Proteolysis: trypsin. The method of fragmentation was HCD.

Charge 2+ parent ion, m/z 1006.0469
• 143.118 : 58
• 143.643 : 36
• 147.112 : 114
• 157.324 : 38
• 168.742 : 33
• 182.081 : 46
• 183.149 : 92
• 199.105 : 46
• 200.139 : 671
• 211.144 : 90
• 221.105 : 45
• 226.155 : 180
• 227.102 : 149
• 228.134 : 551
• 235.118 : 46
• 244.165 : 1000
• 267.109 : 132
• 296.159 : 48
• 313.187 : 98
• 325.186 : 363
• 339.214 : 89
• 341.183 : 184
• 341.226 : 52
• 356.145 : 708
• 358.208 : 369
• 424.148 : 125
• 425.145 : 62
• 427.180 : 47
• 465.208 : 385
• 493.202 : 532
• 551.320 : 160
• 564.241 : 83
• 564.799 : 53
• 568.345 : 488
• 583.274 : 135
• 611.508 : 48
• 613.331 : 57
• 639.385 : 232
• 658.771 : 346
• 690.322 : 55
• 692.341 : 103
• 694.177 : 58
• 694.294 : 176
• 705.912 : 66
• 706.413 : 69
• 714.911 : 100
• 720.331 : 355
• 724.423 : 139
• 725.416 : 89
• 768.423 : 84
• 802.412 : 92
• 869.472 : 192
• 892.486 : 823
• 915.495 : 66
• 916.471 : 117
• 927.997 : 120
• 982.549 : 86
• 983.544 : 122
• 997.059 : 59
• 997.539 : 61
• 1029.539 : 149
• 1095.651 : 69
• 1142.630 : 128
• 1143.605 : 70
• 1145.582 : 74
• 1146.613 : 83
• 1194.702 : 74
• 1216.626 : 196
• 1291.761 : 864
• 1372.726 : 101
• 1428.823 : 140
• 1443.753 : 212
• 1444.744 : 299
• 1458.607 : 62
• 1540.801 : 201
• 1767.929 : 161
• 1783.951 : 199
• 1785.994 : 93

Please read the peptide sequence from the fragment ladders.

Precursor: m/z 1006.0469; charge: 2+; neutral mass: 2010.079 Da.

y ions read from the C-terminal end; the starting point is water plus a proton (19.018):
y1 147.112: +128.094 = K
y2 244.165: +97.053 = P
y3 358.208: +114.043 = N
y5 568.345: +210.137 = tentatively L/I + P, order unknown
y6 639.385: +71.040 = A
y7 768.423: +129.038 = E
y8 869.472: +101.049 = T
y9 982.549: +113.077 = L/I
y10 1095.651: +113.102 = L/I
y11 1194.702: +99.051 = V
y12 1291.761: +97.059 = P
y13 1428.823: +137.062 = H
y? 1783.951: +355.128 = a stretch that the mass alone does not identify
The whole peptide (MH+) lies 227.14 above the last y ion, matching tentatively A + R, or L/I + N, or Q + V, order unknown

The b series goes from the N-terminus, and its starting value is a proton (1.007):
b2 228.134: +227.127 = tentatively A + R, or L/I + N, or Q + V, order unknown
b3 325.186: +97.052 = P
b5 583.274: +258.088 = perhaps E + E
b6 720.331: +137.057 = H
b? 1029.539: +309.208 = a stretch that the mass alone does not identify
b? 1142.630: +113.091 = L/I
b? 1372.726: +230.096 = tentatively E + T, or M + V, order unknown
b? 1443.753: +71.027 = A
b? 1540.801: +97.048 = P
b? 1767.929: +227.128 = tentatively A + R, or L/I + N, or Q + V, order unknown
End of the b ladder to MH+ - H2O: 225.15 = tentatively K + P, order unknown

Between the cleavages of b 1540.801 and y 358.208, by the precursor mass: 113.08 = L/I

Combined: [gap 227.127]P[gap 258.088]HPVLLTEAPLNPK. These steps give only the mass of each gap. Each L may be isoleucine.

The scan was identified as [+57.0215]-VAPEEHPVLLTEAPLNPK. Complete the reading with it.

227.127 Da is [+57.0215]-VA, whose residues add up to 227.127.
258.088 Da is EE, whose residues add up to 258.085.
Total: 2010.079 Da calculated, 2010.079 Da from the precursor.

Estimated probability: 0.90
Explained peaks:
147.112 → y1
244.165 → y2
358.208 → y3
568.345 → y5
639.385 → y6
768.423 → y7
869.472 → y8
982.549 → y9
1095.651 → y10
1194.702 → y11
1291.761 → y12
1428.823 → y13
714.911 → y13++
1783.951 → y16
892.486 → y16++
927.997 → y17++
228.134 → b2
325.186 → b3
583.274 → b5
720.331 → b6
1029.539 → b9
1142.630 → b10
1372.726 → b12
1443.753 → b13
1540.801 → b14
1767.929 → b16
226.155 → y2-H2O
341.183 → y3-NH3
551.320 → y5-NH3
705.912 → y13-H2O++
706.413 → y13-NH3++
613.331 → b11-H2O++
200.139 → a2
997.059 → precursor-H2O++
997.539 → precursor-NH3++
183.149 → int PL-CO
211.144 → int PL
227.102 → int PE
235.118 → int HP
267.109 → int EH
356.145 → int PEE
427.180 → int APEE
493.202 → int PEEH